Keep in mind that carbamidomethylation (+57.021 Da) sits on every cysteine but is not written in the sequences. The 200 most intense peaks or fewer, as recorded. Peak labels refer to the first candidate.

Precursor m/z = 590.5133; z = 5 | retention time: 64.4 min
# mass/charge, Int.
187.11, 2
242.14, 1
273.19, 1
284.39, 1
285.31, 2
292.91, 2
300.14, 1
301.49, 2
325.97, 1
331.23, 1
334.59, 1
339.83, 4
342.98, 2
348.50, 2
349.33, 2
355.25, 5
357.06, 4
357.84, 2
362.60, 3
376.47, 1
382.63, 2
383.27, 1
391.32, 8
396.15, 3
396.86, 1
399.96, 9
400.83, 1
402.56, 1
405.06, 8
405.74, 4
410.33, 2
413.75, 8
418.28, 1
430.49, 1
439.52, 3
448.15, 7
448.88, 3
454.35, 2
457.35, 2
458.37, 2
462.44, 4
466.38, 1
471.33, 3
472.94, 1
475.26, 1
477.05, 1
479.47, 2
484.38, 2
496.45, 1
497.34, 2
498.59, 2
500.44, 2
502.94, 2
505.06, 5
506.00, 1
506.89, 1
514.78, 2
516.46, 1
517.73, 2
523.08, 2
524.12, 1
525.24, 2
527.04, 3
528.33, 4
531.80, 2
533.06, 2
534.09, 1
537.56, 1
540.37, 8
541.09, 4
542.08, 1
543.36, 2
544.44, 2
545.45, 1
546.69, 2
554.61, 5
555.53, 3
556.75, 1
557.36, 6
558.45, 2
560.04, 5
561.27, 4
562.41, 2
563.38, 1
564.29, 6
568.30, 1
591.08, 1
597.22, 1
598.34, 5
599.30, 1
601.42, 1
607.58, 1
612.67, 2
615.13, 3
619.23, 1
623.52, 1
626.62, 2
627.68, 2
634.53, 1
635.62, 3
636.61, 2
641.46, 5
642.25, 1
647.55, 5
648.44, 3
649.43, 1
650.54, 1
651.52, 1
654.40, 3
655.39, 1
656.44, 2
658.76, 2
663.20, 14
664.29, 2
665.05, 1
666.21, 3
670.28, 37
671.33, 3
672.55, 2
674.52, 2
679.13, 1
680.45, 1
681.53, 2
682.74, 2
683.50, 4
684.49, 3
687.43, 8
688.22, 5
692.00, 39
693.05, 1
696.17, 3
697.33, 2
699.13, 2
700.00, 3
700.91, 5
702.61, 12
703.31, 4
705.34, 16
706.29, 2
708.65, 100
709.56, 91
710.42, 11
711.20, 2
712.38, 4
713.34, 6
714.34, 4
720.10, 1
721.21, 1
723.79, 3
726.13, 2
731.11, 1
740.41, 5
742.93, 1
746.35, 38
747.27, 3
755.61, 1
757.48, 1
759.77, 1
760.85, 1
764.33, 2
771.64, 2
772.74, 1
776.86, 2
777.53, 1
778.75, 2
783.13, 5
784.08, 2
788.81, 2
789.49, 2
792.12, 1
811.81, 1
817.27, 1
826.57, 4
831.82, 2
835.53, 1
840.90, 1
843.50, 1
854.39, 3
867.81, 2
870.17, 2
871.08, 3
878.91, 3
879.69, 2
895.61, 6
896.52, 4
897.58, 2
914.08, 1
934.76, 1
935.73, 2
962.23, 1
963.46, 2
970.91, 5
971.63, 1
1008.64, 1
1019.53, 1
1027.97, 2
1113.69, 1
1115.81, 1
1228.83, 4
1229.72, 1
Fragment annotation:
y9^2: 540.37
y17^3: 670.28
y18-H2O^3: 702.61
y18^3: 708.65
b7: 713.34
y19^3: 746.35
b8: 826.57
y7: 895.61
Call: GGADRQQLDSELQKETLAIWPHLSQK, 99%
PTMs: none | Elemental formula: C128H206N38O42 | Intensity explained: 26% | Backbone bonds with an ion: 5 of 25 | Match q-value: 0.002

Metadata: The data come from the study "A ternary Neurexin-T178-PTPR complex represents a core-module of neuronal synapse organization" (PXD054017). Species in the dataset: Mus musculus and Rattus norvegicus. The sample: material: brain membrane fraction; treatment: affinity purification with anti-CAC1E; method: Orbitrap Elite, CID top10. Digestion was done with trypsin. Fragmentation was done with CID. Low-resolution MS/MS; allow 0.5 m/z on fragment masses.